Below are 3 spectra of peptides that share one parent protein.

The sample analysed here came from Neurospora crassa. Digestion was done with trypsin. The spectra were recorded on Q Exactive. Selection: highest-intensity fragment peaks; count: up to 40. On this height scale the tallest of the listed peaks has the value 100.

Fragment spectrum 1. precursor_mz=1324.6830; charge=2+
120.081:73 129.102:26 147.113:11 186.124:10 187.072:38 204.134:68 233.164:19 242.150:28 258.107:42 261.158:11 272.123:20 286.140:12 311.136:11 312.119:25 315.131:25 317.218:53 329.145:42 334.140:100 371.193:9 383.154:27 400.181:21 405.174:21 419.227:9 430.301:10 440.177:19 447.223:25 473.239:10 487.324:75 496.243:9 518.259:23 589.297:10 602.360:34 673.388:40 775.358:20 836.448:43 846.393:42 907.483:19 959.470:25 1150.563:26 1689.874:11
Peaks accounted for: y1 (147.113); y2 (204.134); y3 (317.218); y4 (430.301); y5 (487.324); y6 (602.360); y7 (673.388); y8 (836.448); y9 (907.483); y11 (1150.563); y16 (1689.874); b2 (187.072); b3 (334.140); b4 (447.223); b7 (775.358); b8 (846.393); b9 (959.470); y1-H2O (129.102); y2-H2O (186.124); a4 (419.227); int(FI-CO) (233.164); int(IQ) (242.150); int(QE) (258.107); int(FI) (261.158); int(EAA) (272.123); int(DGL) (286.140); int(QEA-H2O) (311.136); int(NEA) (315.131); int(QEA) (329.145); int(IQE) (371.193); int(QEAA) (400.181); int(EFIQ) (518.259); imm(F) (120.081)
Candidates:
1. GEFIQEAAILQNAINEAYADGLIGK [99%]

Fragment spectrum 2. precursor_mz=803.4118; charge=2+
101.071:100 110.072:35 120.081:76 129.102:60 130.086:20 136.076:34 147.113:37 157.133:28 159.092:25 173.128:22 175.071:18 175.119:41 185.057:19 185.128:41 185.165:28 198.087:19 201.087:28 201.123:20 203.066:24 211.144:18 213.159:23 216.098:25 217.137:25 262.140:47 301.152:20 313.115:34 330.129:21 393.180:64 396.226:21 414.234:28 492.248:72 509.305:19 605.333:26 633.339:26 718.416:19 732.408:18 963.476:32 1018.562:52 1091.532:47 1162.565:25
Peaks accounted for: y1 (147.113); y2 (262.140); y3 (393.180); y4 (492.248); y5 (605.333); y6 (718.416); y10 (1018.562); b2 (203.066); y1-H2O (129.102); y1-NH3 (130.086); b2-H2O (185.057); b3-H2O (313.115); a2 (175.071); int(GTAA) (301.152); imm(Q) (101.071)
Candidates:
1. DSQSGLGTAALIVMDK [99%]

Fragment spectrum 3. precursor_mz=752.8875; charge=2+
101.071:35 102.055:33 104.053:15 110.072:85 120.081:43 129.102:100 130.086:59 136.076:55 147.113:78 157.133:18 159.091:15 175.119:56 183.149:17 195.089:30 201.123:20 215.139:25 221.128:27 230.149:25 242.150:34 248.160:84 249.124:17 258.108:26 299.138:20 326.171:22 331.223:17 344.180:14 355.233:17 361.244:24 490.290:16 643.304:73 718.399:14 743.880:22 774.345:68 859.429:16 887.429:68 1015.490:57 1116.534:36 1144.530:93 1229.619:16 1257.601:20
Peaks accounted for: y1 (147.113); y2 (248.160); y3 (361.244); y4 (490.290); b5 (643.304); b6 (774.345); b7 (887.429); b8 (1015.490); b9 (1144.530); y1-H2O (129.102); y1-NH3 (130.086); y2-H2O (230.149); a1 (102.055); a7 (859.429); a9 (1116.534); precursor-H2O++ (743.880); int(LT) (215.139); int(LQ) (242.150); int(QE) (258.108); int(ELT-H2O) (326.171); int(ELT) (344.180); imm(Q) (101.071); imm(M) (104.053)
Candidates:
1. EREIDMLQELTK [99%]

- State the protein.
  NADH-ubiquinone oxidoreductase 51 kDa subunit, mitochondrial (nuo-51, P24917).

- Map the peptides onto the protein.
  GEFIQEAAILQNAINEAYADGLIGK (172-196), DSQSGLGTAALIVMDK (356-371), EREIDMLQELTK (418-429).

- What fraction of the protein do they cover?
  11%, that is 53 of 493 residues.